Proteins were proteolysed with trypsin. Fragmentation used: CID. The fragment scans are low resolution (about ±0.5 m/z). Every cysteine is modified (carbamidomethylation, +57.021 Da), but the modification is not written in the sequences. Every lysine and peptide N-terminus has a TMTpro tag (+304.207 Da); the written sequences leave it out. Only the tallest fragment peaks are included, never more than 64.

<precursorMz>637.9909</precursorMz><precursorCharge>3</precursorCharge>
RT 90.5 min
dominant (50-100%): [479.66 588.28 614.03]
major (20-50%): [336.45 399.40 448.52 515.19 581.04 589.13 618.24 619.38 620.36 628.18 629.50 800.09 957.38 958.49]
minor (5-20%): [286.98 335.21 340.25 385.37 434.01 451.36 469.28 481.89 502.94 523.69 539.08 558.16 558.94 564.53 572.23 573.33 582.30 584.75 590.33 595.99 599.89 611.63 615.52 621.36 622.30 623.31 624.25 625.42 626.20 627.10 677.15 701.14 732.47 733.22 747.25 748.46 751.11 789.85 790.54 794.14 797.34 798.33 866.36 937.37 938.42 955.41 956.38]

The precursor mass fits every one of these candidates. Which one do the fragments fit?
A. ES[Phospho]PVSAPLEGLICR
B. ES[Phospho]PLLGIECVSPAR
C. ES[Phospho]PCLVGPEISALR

A - ES[Phospho]PVSAPLEGLICR.

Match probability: 99%
Peak identities: y8(2+) (479.66) | y5 (618.24) | y9(2+) (515.19) | y8 (957.38) | b4 (797.34) | b6 (955.41) | b6-H2O (937.37) | y10(2+) (558.16) | b11(2+) (733.22) | b5-H2O (866.36) | b4 13C (798.33) | b6-H2O 13C (938.42) | y6 (747.25) | b6 13C (956.38) | y2 (335.21)